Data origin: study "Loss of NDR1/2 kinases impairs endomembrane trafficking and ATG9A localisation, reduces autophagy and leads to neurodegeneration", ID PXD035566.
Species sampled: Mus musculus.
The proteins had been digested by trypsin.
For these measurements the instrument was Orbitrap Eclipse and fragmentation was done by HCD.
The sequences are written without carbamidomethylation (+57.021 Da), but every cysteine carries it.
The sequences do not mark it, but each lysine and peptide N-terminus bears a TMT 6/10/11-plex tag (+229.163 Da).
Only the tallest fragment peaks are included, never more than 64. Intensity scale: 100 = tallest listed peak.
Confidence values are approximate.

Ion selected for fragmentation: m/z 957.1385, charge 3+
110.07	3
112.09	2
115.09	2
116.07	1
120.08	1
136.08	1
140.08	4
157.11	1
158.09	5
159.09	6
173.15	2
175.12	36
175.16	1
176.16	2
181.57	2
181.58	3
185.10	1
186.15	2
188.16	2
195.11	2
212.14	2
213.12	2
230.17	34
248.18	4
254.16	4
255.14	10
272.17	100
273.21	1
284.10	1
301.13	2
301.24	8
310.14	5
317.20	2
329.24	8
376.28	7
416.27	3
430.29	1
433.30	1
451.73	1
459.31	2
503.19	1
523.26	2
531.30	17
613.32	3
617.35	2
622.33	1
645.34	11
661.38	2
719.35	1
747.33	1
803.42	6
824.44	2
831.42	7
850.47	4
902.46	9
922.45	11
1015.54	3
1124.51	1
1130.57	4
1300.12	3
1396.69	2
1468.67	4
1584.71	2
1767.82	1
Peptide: VSDNWAIDSSAVSDWNVGRPPDPR [90%]
Mods: only the fixed ones; Formula: C122[13C]4H190N35[15N]O41; Theoretical neutral mass: 2868.3994 Da; Error: -2.0 ppm; Explained intensity: 76%; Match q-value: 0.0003; Order not fixed by the main ion series: S9-D22
Fragment assignments:
110.07	3 unassigned
112.09	2 Imm-R-NH3
115.09	2 unassigned
116.07	1 unassigned
120.08	1 unassigned
136.08	1 unassigned
140.08	4 unassigned
157.11	1 y1-H2O
158.09	5 y1-NH3
159.09	6 Imm-W
173.15	2 unassigned
175.12	36 y1
175.16	1 unassigned
176.16	2 unassigned
181.57	2 unassigned
181.58	3 unassigned
185.10	1 unassigned
186.15	2 unassigned
188.16	2 unassigned
195.11	2 internal-PP
212.14	2 unassigned
213.12	2 unassigned
230.17	34 tag ion
248.18	4 unassigned
254.16	4 y2-H2O
255.14	10 y2-NH3
272.17	100 y2
273.21	1 unassigned
284.10	1 unassigned
301.13	2 internal-NW
301.24	8 a1
310.14	5 internal-PPD
317.20	2 unassigned
329.24	8 b1
376.28	7 unassigned
416.27	3 b2
430.29	1 unassigned
433.30	1 unassigned
451.73	1 unassigned
459.31	2 unassigned
503.19	1 internal-SDNW
523.26	2 unassigned
531.30	17 b3
613.32	3 unassigned
617.35	2 a4
622.33	1 unassigned
645.34	11 b4
661.38	2 unassigned
719.35	1 unassigned
747.33	1 unassigned
803.42	6 a5
824.44	2 unassigned
831.42	7 b5
850.47	4 unassigned
902.46	9 b6
922.45	11 unassigned
1015.54	3 b7
1124.51	1 unassigned
1130.57	4 b8
1300.12	3 unassigned
1396.69	2 unassigned
1468.67	4 unassigned
1584.71	2 unassigned
1767.82	1 unassigned